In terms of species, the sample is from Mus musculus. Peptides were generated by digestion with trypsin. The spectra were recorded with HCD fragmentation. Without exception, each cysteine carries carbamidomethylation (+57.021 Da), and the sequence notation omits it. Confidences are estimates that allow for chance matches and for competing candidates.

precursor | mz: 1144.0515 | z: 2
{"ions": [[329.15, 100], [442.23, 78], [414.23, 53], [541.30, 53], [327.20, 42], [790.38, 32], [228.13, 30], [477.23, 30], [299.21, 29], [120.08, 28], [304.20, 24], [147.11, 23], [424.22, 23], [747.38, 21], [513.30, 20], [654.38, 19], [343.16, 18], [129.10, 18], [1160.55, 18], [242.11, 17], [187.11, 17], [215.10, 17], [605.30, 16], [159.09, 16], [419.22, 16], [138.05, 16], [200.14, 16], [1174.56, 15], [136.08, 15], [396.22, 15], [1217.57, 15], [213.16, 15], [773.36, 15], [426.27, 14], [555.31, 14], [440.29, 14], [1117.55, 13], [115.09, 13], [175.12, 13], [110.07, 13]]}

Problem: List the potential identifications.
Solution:
1. DVGGIVLANACGPCIGQWDR(+0.98)K, 90%

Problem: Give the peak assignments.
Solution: 147.11 y1 | 304.20 y2 | 419.22 y3 | 605.30 y4 | 790.38 y6 | 1160.55 y9 | 1217.57 y10 | 215.10 b2 | 329.15 b4 | 442.23 b5 | 541.30 b6 | 654.38 b7 | 129.10 y1-18 | 773.36 y6-17 | 424.22 b5-18 | 187.11 a2 | 414.23 a5 | 513.30 a6 | 213.16 internal IV | 228.13 internal GGI | 327.20 internal VGGI | 159.09 imm W